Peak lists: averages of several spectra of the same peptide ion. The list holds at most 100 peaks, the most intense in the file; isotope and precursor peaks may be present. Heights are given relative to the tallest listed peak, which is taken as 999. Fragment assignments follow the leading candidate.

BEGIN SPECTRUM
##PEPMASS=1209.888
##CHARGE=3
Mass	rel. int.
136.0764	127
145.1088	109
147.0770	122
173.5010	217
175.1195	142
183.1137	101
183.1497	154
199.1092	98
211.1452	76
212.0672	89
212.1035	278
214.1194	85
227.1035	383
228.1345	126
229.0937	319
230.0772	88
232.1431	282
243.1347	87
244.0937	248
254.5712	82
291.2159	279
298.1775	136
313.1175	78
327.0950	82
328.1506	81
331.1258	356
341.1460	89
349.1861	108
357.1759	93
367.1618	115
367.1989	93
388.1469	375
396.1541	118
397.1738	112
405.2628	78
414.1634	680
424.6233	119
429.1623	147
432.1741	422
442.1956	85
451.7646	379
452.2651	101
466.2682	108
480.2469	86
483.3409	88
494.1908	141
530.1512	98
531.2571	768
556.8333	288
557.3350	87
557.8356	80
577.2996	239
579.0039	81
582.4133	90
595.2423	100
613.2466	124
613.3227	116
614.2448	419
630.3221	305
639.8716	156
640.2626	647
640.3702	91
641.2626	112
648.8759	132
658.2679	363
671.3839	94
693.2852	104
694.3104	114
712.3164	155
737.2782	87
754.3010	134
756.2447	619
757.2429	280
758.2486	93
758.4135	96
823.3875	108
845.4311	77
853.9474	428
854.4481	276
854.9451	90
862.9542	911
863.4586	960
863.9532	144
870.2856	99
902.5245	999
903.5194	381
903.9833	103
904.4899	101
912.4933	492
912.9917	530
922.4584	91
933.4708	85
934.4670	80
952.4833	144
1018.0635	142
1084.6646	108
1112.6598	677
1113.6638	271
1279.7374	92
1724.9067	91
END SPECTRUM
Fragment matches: 145.1088 cleaved tag, 147.0770 y1, 183.1497 internal PL-CO, 199.1092 internal PE-CO, 211.1452 internal PL, 212.1035 internal NP, 227.1035 internal PE, 232.1431 b1, 243.1347 internal EI, 244.0937 y2-H2O, 298.1775 internal LPS, 328.1506 internal PET, 331.1258 y3-H3PO4, 341.1460 internal ENP, 357.1759 internal IEN, 397.1738 internal PSPD, 429.1623 internal PDTD, 432.1741 y4-H3PO4, 442.1956 internal NPET, 451.7646 b6^2, 452.2651 b6^2+i, 483.3409 internal K[+144.1021]PL, 530.1512 y4, 531.2571 b4, 556.8333 b8^2, 557.3350 b8^2+i, 557.8356 b8^2+2i, 582.4133 internal VK[+144.1021]PL, 613.2466 internal PSPDTD, 630.3221 b5, 639.8716 b10-H2O^2, 640.3702 b10-H2O^2+i, 648.8759 b10^2, 658.2679 y6-H3PO4, 671.3839 internal PSDVK[+144.1021], 693.2852 internal PLS[+79.9663]SVE, 756.2447 y6, 757.2429 y6+i, 758.2486 y6+2i, 853.9474 b14-H2O^2, 854.4481 b14-H2O^2+i, 854.9451 b14-H2O^2+2i, 862.9542 b14^2, 863.4586 b14^2+i, 863.9532 b14^2+2i, 870.2856 y7, 902.5245 b6, 903.5194 b6+i, 903.9833 b15-NH3^2, 904.4899 b15-NH3^2+i, 912.4933 b15^2, 912.9917 b15^2+i, 1084.6646 a8, 1112.6598 b8, 1113.6638 b8+i, 1279.7374 b10-NH3, 1724.9067 b14
What it could be:
  [+144.1021]-SPSDVK[+144.1021]PLPSPDTDVPLS[+79.9663]SVEIENPETS[+79.9663]DQ	speculative
  [+144.1021]-SPSDVK[+144.1021]PLPSPDTDVPLSS[+79.9663]VEIENPETS[+79.9663]DQ	speculative
  [+144.1021]-SPSDVK[+144.1021]PLPS[+79.9663]PDTDVPLSSVEIENPETS[+79.9663]DQ	speculative
Positional isomers that this scan does not fully resolve.

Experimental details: The origin of the sample is Plasmodium falciparum. Spectra were acquired by HCD fragmentation.